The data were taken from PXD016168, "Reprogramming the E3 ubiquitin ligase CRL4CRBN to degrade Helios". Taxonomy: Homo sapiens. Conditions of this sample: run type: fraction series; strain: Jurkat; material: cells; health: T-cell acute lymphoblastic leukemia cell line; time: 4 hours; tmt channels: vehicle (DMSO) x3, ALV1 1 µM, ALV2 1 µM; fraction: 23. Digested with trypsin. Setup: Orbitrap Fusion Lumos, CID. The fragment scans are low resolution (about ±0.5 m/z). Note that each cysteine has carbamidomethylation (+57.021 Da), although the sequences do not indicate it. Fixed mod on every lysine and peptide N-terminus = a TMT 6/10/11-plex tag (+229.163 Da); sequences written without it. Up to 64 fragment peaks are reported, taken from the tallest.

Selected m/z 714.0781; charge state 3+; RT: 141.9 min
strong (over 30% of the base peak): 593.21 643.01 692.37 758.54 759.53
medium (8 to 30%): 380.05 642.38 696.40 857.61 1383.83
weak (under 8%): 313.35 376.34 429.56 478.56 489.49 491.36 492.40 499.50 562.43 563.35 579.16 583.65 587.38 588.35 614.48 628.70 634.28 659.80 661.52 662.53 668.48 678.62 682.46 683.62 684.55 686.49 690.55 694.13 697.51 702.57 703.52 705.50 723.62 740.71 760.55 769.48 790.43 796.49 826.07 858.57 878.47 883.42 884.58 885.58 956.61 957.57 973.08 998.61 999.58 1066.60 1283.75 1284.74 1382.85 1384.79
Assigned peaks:
  376.34 y1 +K
  491.36 y2 +D
  562.43 y3 +A
  661.52 y4 +V
  758.54 y5 +P
  380.05 y5²⁺
  857.61 y6 +V
  956.61 y7 +V
  587.38 b3 +QTQ
  884.58 b6 +PTV
  998.61 b7 +N
  593.21 b8²⁺ +W
  1283.75 b9 +V
  642.38 b9²⁺
  1382.85 b10 +V
  692.37 b10²⁺
  492.40 y2 13C
  563.35 y3 13C
  588.35 b3 13C
  759.53 y5 13C
  885.58 b6 13C
  999.58 b7 13C
Top candidate: QTQPTVNWVVPVADK
Match confidence: almost certain
Mods: only the fixed ones; Calculated monoisotopic mass: 2139.2094 Da; Precursor error: +1.4 ppm; Bond coverage: 10 of 14; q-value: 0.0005; Protein match: Epidermal growth factor receptor substrate 15-like 1 (EPS15L1, Q9UBC2); Neutral mass: 2139.212 Da; Residues whose order the peaks leave open: Q1-Q3, P4-V6